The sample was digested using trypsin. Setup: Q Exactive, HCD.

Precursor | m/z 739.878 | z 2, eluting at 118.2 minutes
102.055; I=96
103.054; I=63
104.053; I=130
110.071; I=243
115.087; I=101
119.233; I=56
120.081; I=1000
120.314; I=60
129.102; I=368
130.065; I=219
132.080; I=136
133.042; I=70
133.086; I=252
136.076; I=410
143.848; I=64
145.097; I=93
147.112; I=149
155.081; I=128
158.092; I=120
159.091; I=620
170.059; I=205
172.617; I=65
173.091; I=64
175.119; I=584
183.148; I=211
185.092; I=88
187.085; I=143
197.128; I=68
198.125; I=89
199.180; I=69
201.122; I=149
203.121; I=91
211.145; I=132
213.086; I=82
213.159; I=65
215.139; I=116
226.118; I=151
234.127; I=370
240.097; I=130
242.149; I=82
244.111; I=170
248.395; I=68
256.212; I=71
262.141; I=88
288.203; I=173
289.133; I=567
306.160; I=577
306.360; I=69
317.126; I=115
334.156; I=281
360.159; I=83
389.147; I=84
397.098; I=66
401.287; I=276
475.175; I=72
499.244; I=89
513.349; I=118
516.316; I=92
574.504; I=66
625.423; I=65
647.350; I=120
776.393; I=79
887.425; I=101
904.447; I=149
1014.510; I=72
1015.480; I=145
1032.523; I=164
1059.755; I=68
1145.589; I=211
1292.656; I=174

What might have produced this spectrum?
#1 WFIQQEMDLLR (almost certain, 99%)

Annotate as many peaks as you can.
mz,ion
102.055,E immonium
104.053,M immonium
120.081,F immonium
158.092,y1-NH3
159.091,W immonium
175.119,y1
242.149,int(IQ)
288.203,y2
306.160,a2
334.156,b2
360.159,int(MDL)
389.147,int(QEM)
401.287,y3
516.316,y4
647.350,y5
776.393,y6
887.425,y7-NH3
904.447,y7
1014.510,y8-H2O
1015.480,y8-NH3
1032.523,y8
1145.589,y9
1292.656,y10

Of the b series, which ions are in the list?
b2.

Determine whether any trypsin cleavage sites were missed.
Missed sites: 0.